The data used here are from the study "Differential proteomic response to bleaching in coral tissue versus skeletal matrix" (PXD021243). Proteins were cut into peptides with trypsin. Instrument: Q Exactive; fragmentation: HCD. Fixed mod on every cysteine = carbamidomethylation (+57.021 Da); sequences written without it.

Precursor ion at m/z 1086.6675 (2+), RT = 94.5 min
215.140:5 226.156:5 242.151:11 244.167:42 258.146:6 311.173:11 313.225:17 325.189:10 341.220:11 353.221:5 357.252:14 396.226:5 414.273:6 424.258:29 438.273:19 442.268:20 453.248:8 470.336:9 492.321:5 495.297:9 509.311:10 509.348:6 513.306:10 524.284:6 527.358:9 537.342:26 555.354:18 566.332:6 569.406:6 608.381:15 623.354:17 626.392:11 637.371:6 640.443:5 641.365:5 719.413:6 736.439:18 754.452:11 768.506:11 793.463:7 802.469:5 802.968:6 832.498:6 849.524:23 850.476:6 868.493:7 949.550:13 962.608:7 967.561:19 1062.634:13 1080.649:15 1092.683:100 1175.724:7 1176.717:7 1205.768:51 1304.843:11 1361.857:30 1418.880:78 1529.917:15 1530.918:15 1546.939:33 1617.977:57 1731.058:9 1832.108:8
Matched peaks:
| m/z | ion |
|---|---|
| 215.140 | internal-IT |
| 226.156 | y2-18 |
| 242.151 | internal-IQ |
| 244.167 | y2 |
| 313.225 | a4 |
| 325.189 | internal-LPN |
| 341.220 | b4 |
| 357.252 | y3 |
| 414.273 | a5 |
| 424.258 | b5-18 |
| 438.273 | internal-LPNI |
| 442.268 | b5 |
| 453.248 | internal-PNIQ |
| 470.336 | y4 |
| 524.284 | internal-PNIQA |
| 527.358 | a6 |
| 537.342 | b6-18 |
| 555.354 | b6 |
| 569.406 | y5 |
| 608.381 | b7-18 |
| 623.354 | internal-PNIQAV |
| 626.392 | b7 |
| 640.443 | y6 |
| 736.439 | b8-18 |
| 754.452 | b8 |
| 768.506 | y7 |
| 793.463 | b9-18 |
| 850.476 | b10-18 |
| 868.493 | b10 |
| 949.550 | b11-18 |
| 967.561 | b11 |
| 1062.634 | b12-18 |
| 1080.649 | b12 |
| 1092.683 | y10 |
| 1205.768 | y11 |
| 1304.843 | y12 |
| 1361.857 | y13 |
| 1418.880 | y14 |
| 1529.917 | y15-17 |
| 1530.918 | y15-17 13C |
| 1546.939 | y15 |
| 1617.977 | y16 |
| 1731.058 | y17 |
| 1832.108 | y18 |
Shortlist: {"LGGITIAQGGVLPNIQAVLLPK": 0.99}
Precursor error: +7.5 ppm; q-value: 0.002; Specificity: one end was not made by the enzyme; Order taken from the database: L1-I4, P13-I15, P21-K22